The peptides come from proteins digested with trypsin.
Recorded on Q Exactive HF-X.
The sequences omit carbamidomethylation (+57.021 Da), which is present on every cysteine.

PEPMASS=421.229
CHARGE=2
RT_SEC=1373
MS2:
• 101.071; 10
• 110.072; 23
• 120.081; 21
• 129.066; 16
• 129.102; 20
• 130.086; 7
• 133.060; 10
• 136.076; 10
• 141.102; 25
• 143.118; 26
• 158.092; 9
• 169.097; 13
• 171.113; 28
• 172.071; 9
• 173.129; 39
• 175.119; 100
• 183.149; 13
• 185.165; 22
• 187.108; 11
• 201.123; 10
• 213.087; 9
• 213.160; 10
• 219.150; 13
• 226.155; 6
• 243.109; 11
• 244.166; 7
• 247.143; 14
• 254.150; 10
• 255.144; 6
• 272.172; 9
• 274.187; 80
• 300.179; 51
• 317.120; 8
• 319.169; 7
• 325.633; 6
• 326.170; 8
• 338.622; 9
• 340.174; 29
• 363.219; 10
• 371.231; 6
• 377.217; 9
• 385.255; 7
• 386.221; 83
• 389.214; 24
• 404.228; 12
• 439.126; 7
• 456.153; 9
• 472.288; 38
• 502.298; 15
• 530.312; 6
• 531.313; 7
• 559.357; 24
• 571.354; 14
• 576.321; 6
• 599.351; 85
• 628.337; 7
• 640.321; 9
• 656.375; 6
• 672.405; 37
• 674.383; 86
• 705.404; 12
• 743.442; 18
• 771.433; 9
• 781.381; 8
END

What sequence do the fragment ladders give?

A neutral mass of 840.443 Da follows from the precursor at m/z 421.229 with charge 2+.

Starting from water plus a proton (19.018), the y series reads from the C-terminus:
y1 175.119: +156.101 = R
y2 274.187: +99.068 = V
y3 389.214: +115.027 = D
y4 502.298: +113.084 = L/I
y5 599.351: +97.053 = P
Going from the last y ion to the whole peptide (MH+): 242.10 = perhaps N + Q (order unknown)

Start at 1.007 (a proton) and follow the b series from the N-terminus:
b(n) 129.066: +128.059 = perhaps Q, or A + G (order unknown)
b(n) 243.109: +114.043 = N

Sequence with mass gaps: [128.059 Da]NPLDVR. L = Leu or Ile.

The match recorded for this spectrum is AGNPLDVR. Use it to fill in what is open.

AG accounts for the 128.059 gap (calc. 128.059).
The whole peptide comes to 840.445 Da, against 840.443 measured.

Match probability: 0.99
Annotation:
101.071 a2
129.066 b2
158.092 y1-NH3
175.119 y1
243.109 b3
274.187 y2
300.179 y5++
326.170 PLD internal
389.214 y3
502.298 y4
599.351 y5
Looks chimeric with: VATVSLPR/2 at m/z 421.76, with b2 171.113, y2 272.172, b4 371.231, y3 385.255, y4 472.288, y5 571.354, y6 672.405, y7 743.442